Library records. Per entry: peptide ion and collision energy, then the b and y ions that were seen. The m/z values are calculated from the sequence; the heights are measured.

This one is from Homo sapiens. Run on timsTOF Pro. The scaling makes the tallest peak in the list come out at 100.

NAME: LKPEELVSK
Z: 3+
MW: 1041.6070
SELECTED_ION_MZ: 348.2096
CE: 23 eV
234.145(88) [y2]
333.213(100) [y3]
575.340(67) [y5]
597.324(45) [b5]
801.435(71) [y7]
END

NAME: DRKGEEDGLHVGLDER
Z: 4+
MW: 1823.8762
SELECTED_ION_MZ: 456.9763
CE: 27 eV
304.162(53) [y2]
358.172(36) [b6^2]
400.230(53) [b3]
419.188(36) [y3]
444.196(39) [b8^2]
457.252(70) [b4]
500.738(54) [b9^2]
532.273(34) [y4]
555.781(57) [y10^2]
569.268(45) [b10^2]
586.294(26) [b5]
589.294(100) [y5]
688.362(47) [y6]
715.337(5) [b6]
825.421(45) [y7]
830.364(44) [b7]
887.385(37) [b8]
1000.469(33) [b9]
END

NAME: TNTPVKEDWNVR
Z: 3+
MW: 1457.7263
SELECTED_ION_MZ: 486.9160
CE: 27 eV
317.146(33) [b3]
388.230(19) [y3]
473.741(46) [y7^2]
523.275(49) [y8^2]
571.801(67) [y9^2]
574.310(60) [y4]
622.325(46) [y10^2]
689.337(55) [y5]
818.379(100) [y6]
946.474(31) [y7]
1045.542(19) [y8]
1142.595(26) [y9]
END

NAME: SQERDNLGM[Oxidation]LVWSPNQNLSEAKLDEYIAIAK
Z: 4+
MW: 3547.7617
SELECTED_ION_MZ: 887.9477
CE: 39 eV
331.234(42) [y3]
402.271(44) [y4]
450.712(53) [b8^2]
515.355(47) [y5]
524.230(100) [b9^2]
580.772(89) [b10^2]
630.306(6) [b11^2]
678.419(25) [y6]
723.346(43) [b12^2]
730.311(24) [b6]
766.862(80) [b13^2]
843.396(31) [b7]
872.410(31) [b15^2]
900.417(53) [b8]
903.486(63) [y16^2]
960.507(44) [y17^2]
1009.034(34) [y18^2]
1035.572(31) [y9]
1047.452(46) [b9]
1052.550(63) [y19^2]
1145.589(40) [y20^2]
1160.536(45) [b10]
1195.124(40) [y21^2]
1259.605(14) [b11]
1353.694(22) [y24^2]
1450.779(37) [y13]
END

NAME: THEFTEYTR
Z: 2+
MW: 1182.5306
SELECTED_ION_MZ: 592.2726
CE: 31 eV
239.114(93) [b2]
276.167(58) [y2]
368.156(65) [b3]
439.230(38) [y3]
515.225(39) [b4]
568.273(21) [y4]
616.273(100) [b5]
669.320(58) [y5]
745.315(38) [b6]
816.389(56) [y6]
945.431(18) [y7]
END

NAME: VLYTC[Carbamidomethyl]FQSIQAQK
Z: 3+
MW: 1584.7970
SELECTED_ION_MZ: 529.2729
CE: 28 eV
213.160(6) [b2]
346.208(51) [y3]
376.223(56) [b3]
474.267(74) [y4]
475.259(68) [y8^2]
477.271(100) [b4]
587.351(38) [y5]
637.301(17) [b5]
674.383(76) [y6]
784.370(38) [b6]
802.442(65) [y7]
912.428(35) [b7]
949.510(26) [y8]
999.460(27) [b8]
1109.541(38) [y9]
END

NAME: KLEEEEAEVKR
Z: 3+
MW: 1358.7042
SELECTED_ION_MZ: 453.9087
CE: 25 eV
301.685(52) [y5^2]
303.214(32) [y2]
366.206(23) [y6^2]
379.682(29) [b6^2]
402.282(100) [y3]
430.727(38) [y7^2]
495.249(22) [y8^2]
500.271(22) [b4]
531.325(48) [y4]
559.770(5) [y9^2]
602.362(37) [y5]
616.312(23) [y10^2]
629.314(42) [b5]
731.405(22) [y6]
758.357(15) [b6]
829.394(14) [b7]
860.447(20) [y7]
958.436(6) [b8]
989.490(13) [y8]
1118.532(8) [y9]
END

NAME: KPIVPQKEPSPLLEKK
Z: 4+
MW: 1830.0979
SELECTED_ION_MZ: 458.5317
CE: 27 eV
226.155(100) [b2]
275.208(56) [y2]
339.239(32) [b3]
404.250(43) [y3]
438.307(38) [b4]
460.782(44) [b8^2]
509.308(74) [b9^2]
517.334(24) [y4]
552.824(42) [b10^2]
630.419(55) [y5]
663.419(66) [b6]
727.471(37) [y6]
911.556(31) [y8]
920.556(28) [b8]
1040.599(49) [y9]
END

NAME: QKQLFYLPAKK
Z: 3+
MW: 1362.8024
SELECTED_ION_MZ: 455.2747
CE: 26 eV
346.245(50) [y3]
443.298(100) [y4]
461.263(63) [b7^2]
498.303(58) [b4]
545.308(31) [b9^2]
556.382(57) [y5]
645.372(65) [b5]
719.445(57) [y6]
END